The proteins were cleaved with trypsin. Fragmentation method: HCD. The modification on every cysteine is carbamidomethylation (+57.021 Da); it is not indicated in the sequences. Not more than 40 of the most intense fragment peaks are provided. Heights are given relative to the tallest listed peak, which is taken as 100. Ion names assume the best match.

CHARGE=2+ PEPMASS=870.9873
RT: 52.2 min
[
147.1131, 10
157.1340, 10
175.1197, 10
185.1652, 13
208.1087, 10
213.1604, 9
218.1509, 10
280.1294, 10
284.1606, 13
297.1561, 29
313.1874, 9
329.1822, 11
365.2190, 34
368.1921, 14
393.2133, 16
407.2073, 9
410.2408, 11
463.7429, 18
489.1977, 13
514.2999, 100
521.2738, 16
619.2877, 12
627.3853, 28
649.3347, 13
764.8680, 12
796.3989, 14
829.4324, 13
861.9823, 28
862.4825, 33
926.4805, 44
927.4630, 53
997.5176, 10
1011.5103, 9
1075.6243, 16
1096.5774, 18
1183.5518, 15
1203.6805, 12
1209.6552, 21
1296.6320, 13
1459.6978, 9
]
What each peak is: y1 +K = 147.1131, y2 +A = 218.1509, y5 +PAQ = 514.2999, y6 +L = 627.3853, y10 = 1075.6243, y11 +Q = 1203.6805, b3 +QPA = 297.1561, b4 +L = 410.2408, y3-NH3 = 329.1822, b2-H2O = 208.1087, b3-NH3 = 280.1294, b4-NH3 = 393.2133, b5-NH3 = 521.2738, b6-NH3 = 649.3347, b7-NH3 = 796.3989, b9-H2O = 997.5176, b10-H2O = 1096.5774, precursor-H2O++ = 861.9823, precursor-NH3++ = 862.4825, VL-CO internal = 185.1652, VL internal = 213.1604, ALQ internal = 313.1874, PAQA internal = 368.1921
Leading candidate: QPALQQFTTVLPAQAK (99%)
Monoisotopic mass: 1739.9570 Da
Backbone bonds with an ion: 8 of 15
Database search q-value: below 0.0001
Likely also present: SPVYLFTDATASDVEK, charge 2, m/z 871.93; its peaks: b3 = 284.1606, y11 = 1183.5518, y12 = 1296.6320, y13 = 1459.6978